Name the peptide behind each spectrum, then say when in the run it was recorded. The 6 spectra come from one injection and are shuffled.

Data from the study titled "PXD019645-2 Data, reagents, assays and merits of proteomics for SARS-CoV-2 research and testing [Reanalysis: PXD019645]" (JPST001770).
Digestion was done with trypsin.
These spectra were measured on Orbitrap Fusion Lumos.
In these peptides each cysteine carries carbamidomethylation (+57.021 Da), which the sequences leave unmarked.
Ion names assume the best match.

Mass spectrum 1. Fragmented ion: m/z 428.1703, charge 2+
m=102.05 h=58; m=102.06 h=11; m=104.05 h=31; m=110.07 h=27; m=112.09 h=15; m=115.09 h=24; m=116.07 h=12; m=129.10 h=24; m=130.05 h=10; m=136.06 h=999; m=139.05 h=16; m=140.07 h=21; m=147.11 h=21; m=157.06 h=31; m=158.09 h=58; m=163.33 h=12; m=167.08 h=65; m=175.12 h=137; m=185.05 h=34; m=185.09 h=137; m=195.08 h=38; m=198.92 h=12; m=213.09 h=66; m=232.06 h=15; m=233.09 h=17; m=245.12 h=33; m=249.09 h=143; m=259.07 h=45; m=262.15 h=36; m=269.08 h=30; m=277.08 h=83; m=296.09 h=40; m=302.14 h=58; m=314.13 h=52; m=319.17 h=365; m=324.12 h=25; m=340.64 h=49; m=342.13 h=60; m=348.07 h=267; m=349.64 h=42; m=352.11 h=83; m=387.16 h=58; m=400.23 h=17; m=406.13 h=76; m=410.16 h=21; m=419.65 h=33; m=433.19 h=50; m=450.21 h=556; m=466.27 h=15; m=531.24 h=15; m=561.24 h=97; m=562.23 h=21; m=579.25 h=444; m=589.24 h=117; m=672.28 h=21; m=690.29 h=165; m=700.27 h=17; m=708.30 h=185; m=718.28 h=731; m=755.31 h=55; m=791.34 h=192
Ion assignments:
- 175.12: y1 +R
- 262.15: y2 +S
- 319.17: y3 +G
- 450.21: y4 +M
- 579.25: y5 +E
- 708.30: y6 +E
- 277.08: b2 +M(ox)E
- 406.13: b3 +E
- 158.09: y1-NH3
- 245.12: y2-NH3
- 302.14: y3-NH3
- 433.19: y4-NH3
- 561.24: y5-H2O
- 562.23: y5-NH3
- 690.29: y6-H2O
- 213.09: b2-CH4SO
- 259.07: b2-H2O
- 342.13: b3-CH4SO
- 249.09: a2
- 419.65: precursor-NH3^2
- 102.05: imm. E
- 104.05: imm. M
- 112.09: imm. R-NH3
Likeliest peptide: M(ox)EEMGSR - confident, 99%
Retention time: 2.7 min

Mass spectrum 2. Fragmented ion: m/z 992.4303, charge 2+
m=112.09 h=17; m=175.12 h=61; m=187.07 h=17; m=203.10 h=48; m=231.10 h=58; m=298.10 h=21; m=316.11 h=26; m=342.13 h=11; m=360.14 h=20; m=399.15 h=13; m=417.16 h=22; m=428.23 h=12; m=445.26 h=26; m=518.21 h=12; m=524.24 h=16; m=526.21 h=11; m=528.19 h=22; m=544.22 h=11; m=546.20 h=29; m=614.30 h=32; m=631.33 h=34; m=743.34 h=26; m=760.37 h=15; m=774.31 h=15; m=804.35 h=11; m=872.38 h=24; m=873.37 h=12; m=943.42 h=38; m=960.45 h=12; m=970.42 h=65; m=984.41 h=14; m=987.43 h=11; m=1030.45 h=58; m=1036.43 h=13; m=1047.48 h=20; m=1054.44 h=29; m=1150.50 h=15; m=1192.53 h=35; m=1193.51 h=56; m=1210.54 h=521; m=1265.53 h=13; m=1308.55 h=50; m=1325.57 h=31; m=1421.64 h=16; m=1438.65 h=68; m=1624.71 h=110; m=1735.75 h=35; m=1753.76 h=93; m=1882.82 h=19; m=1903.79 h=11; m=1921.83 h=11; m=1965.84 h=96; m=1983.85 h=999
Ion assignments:
- 175.12: y1 +R
- 445.26: y3 +NR
- 631.33: y5 +GE
- 760.37: y6 +E
- 960.45: y8 +AE
- 1047.48: y9 +S
- 524.24: y9^2
- 1210.54: y10 +Y
- 1325.57: y11 +D
- 1438.65: y12 +I
- 1624.71: y14 +GE
- 1753.76: y15 +E
- 1882.82: y16 +E
- 231.10: b2 +TE
- 360.14: b3 +E
- 417.16: b4 +G
- 546.20: b5 +E
- 774.31: b7 +ID
- 428.23: y3-NH3
- 614.30: y5-NH3
- 743.34: y6-NH3
- 872.38: y7-NH3
- 943.42: y8-NH3
- 1030.45: y9-NH3
- 1192.53: y10-H2O
- 1193.51: y10-NH3
- 1308.55: y11-NH3
- 1421.64: y12-NH3
- 804.35: y14-NH3^2
- 1735.75: y15-H2O
- 342.13: b3-H2O
- 399.15: b4-H2O
- 528.19: b5-H2O
- 203.10: a2
- 518.21: a5
- 1983.85: precursor
- 187.07: int(EG)
- 298.10: int(EEG-H2O)
- 316.11: int(EEG)
- 112.09: imm. R-NH3
Likeliest peptide: TEEGEIDYSAEEGENRR - confident, 99%
Retention time: 5.7 min

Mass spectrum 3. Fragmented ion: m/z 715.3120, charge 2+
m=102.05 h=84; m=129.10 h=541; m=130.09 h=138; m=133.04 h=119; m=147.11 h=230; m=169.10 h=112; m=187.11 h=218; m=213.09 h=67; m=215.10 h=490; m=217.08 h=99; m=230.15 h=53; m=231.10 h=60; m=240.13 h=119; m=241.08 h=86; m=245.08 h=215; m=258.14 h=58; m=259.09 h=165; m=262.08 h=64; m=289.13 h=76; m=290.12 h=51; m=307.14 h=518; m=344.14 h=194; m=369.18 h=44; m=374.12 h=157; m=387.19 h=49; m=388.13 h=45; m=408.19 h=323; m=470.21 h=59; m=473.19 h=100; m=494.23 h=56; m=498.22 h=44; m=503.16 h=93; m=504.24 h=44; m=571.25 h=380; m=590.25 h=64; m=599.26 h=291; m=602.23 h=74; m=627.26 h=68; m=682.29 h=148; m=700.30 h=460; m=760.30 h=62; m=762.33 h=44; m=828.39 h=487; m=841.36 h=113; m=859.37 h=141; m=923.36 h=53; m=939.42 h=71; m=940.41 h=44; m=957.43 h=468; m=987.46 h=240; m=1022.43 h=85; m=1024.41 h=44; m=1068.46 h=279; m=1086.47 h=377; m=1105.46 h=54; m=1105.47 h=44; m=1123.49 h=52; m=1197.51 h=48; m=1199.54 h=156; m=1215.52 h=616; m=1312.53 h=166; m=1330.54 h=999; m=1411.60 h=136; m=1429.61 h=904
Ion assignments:
- 147.11: y1 +K
- 307.14: y2 +C
- 408.19: y3 +T
- 571.25: y4 +Y
- 700.30: y5 +E
- 828.39: y6 +K
- 957.43: y7 +E
- 1086.47: y8 +E
- 1215.52: y9 +E
- 1330.54: y10 +D
- 215.10: b2 +VD
- 344.14: b3 +E
- 473.19: b4 +E
- 602.23: b5 +E
- 859.37: b7 +KE
- 1022.43: b8 +Y
- 1123.49: b9 +T
- 129.10: y1-H2O
- 130.09: y1-NH3
- 289.13: y2-H2O
- 290.12: y2-NH3
- 682.29: y5-H2O
- 939.42: y7-H2O
- 940.41: y7-NH3
- 1068.46: y8-H2O
- 1197.51: y9-H2O
- 599.26: y9-H2O^2
- 1312.53: y10-H2O
- 841.36: b7-H2O
- 1105.46: b9-H2O
- 187.11: a2
- 1429.61: precursor
- 217.08: int(DE-CO)
- 230.15: int(EK-CO)
- 231.10: int(EE-CO)
- 240.13: int(EK-H2O)
- 241.08: int(EE-H2O)
- 245.08: int(DE)
- 258.14: int(EK)
- 259.09: int(EE)
- 262.08: int(TC)
- 369.18: int(EEK-H2O)
- 374.12: int(DEE)
- 387.19: int(EEK)
- 388.13: int(EEE)
- 503.16: int(DEEE)
- 102.05: imm. E
- 133.04: imm. C(cam)
Likeliest peptide: VDEEEKEYTCK - confident, 99%
Retention time: 3.7 min

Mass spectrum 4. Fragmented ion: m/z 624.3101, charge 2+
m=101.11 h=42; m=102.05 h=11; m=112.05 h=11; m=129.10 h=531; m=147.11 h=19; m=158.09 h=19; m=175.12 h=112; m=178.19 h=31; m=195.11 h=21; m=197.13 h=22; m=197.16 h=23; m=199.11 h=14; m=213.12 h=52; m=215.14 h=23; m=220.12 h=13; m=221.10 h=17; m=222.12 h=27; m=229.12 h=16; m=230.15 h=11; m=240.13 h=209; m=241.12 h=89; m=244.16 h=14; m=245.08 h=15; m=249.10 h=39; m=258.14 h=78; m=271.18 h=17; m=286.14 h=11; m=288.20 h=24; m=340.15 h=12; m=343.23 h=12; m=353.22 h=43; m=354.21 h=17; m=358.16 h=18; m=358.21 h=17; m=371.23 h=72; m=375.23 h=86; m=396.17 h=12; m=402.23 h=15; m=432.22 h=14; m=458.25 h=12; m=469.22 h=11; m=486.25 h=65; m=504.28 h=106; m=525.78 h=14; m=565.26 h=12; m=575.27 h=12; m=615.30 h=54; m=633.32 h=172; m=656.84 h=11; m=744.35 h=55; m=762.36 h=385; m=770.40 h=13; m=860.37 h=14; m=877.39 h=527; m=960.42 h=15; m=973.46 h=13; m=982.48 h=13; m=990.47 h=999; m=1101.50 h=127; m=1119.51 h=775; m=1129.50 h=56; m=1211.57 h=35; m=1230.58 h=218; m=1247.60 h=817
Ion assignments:
- 175.12: y1 +R
- 288.20: y2 +I
- 375.23: y3 +S
- 504.28: y4 +E
- 633.32: y5 +E
- 762.36: y6 +E
- 877.39: y7 +D
- 990.47: y8 +L
- 1119.51: y9 +E
- 258.14: b2 +KE
- 371.23: b3 +L
- 486.25: b4 +D
- 615.30: b5 +E
- 744.35: b6 +E
- 960.42: b8 +ES
- 158.09: y1-NH3
- 271.18: y2-NH3
- 358.21: y3-NH3
- 860.37: y7-NH3
- 1101.50: y9-H2O
- 240.13: b2-H2O
- 241.12: b2-NH3
- 353.22: b3-H2O
- 101.11: a1
- 230.15: a2
- 343.23: a3
- 1247.60: precursor
- 229.12: int(LD)
- 245.08: int(DE)
- 340.15: int(ELD-H2O)
- 358.16: int(ELD)
- 102.05: imm. E
Likeliest peptide: KELDEEESIR - confident, 99%
Retention time: 4.9 min

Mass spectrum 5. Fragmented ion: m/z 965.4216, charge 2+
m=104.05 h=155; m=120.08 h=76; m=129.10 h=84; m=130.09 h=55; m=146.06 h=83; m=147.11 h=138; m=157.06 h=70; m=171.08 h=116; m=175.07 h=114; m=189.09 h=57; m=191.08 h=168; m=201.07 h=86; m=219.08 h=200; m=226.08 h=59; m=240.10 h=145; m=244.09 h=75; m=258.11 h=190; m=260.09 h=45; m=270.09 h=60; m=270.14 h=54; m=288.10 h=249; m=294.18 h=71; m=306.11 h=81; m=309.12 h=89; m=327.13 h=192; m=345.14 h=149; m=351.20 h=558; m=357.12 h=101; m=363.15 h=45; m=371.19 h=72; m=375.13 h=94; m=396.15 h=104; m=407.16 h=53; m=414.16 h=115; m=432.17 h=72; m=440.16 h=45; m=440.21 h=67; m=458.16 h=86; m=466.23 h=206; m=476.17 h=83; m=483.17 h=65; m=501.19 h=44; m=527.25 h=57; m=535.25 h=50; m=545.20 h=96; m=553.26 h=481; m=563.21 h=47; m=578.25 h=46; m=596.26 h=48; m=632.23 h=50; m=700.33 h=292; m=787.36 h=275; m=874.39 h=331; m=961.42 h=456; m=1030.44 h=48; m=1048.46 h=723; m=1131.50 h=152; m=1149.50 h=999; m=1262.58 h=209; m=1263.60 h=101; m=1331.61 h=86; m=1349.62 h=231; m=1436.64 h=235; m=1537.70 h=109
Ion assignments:
- 147.11: y1 +K
- 294.18: y2 +F
- 351.20: y3 +G
- 466.23: y4 +D
- 553.26: y5 +S
- 700.33: y6 +F
- 787.36: y7 +S
- 874.39: y8 +S
- 961.42: y9 +S
- 1048.46: y10 +S
- 1149.50: y11 +T
- 1262.58: y12 +L
- 1349.62: y13 +S
- 1436.64: y14 +S
- 1537.70: y15 +T
- 219.08: b2 +MS
- 306.11: b3 +S
- 129.10: y1-H2O
- 130.09: y1-NH3
- 535.25: y5-H2O
- 1030.44: y10-H2O
- 1131.50: y11-H2O
- 1331.61: y13-H2O
- 201.07: b2-H2O
- 288.10: b3-H2O
- 375.13: b4-H2O
- 563.21: b6-H2O
- 191.08: a2
- 157.06: int(SS-H2O)
- 171.08: int(ST-H2O)
- 175.07: int(SS)
- 189.09: int(ST)
- 260.09: int(SDG)
- 363.15: int(SSST)
- 407.16: int(FSDG)
- 104.05: imm. M
- 120.08: imm. F
Likeliest peptide: MSSSTSSLTSSSSFSDGFK - confident, 99%
Retention time: 10.1 min

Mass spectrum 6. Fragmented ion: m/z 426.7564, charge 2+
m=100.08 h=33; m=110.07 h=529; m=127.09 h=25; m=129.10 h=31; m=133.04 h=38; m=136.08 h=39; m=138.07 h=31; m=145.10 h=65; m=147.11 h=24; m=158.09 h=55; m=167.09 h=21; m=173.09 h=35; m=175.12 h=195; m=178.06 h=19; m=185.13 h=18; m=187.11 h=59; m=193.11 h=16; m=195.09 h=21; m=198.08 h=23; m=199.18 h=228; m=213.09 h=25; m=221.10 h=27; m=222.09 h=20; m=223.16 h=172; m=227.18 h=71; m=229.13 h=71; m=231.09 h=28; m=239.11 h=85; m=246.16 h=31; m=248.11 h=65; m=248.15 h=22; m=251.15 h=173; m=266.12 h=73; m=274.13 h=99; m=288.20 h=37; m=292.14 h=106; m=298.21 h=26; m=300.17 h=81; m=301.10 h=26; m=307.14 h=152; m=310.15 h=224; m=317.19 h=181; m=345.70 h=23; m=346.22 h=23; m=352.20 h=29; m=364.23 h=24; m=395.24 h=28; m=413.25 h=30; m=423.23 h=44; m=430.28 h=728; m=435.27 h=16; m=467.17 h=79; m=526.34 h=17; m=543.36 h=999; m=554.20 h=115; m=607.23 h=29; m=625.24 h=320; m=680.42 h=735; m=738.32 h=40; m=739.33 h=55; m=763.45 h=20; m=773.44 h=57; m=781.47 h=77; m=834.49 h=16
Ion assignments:
- 175.12: y1 +R
- 246.16: y2 +A
- 317.19: y3 +A
- 430.28: y4 +I
- 543.36: y5 +L
- 680.42: y6 +H
- 781.47: y7 +T
- 173.09: b2 +AT
- 310.15: b3 +H
- 423.23: b4 +L
- 158.09: y1-NH3
- 229.13: y2-NH3
- 300.17: y3-NH3
- 413.25: y4-NH3
- 526.34: y5-NH3
- 763.45: y7-H2O
- 292.14: b3-H2O
- 145.10: a2
- 395.24: a4
- 185.13: int(IA)
- 199.18: int(LI-CO)
- 221.10: int(TH-H2O)
- 223.16: int(HL-CO)
- 227.18: int(LI)
- 239.11: int(TH)
- 251.15: int(HL)
- 298.21: int(LIA)
- 352.20: int(THL)
- 364.23: int(HLI)
- 435.27: int(HLIA)
- 110.07: imm. H
Likeliest peptide: ATHLIAAR - confident, 99%
Retention time: 4.4 min